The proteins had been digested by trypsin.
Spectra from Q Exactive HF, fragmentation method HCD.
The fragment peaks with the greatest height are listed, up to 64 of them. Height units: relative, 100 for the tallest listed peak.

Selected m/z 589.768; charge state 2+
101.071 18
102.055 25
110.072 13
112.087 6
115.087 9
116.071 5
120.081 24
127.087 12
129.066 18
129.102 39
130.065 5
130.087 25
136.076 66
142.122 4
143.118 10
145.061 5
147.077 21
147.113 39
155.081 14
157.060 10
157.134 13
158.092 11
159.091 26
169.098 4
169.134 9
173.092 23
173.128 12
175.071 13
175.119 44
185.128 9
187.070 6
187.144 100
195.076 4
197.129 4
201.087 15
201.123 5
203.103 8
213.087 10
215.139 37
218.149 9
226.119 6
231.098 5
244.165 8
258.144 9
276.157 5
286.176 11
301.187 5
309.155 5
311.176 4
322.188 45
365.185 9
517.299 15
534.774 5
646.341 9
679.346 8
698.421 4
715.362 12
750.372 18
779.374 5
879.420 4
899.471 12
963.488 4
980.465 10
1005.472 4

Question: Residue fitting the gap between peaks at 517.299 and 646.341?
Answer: Observed difference: 129.042. Matching residue: glutamate (E). Residue mass: 129.043.

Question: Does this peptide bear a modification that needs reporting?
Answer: Modifications to report: none.

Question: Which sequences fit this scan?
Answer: SSGDWEGALEK (very strong)

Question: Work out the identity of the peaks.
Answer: y1-H2O 129.10 | y1 147.11 | immonium W 159.09 | immonium E 102.06 | y1-NH3 130.09 | a2 147.08 | y5 517.30 | b2 175.07 | b2-H2O 157.06 | y6 646.34 | y2-H2O 258.14 | y2 276.16

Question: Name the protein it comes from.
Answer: Uncharacterized protein (PTTT1_LOCUS416, A0A8J9SWS6), residues 39 to 49.

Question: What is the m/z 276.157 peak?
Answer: The ion observed at m/z 276.157 is y2. It represents the last 2 residues (EK), charge 1+.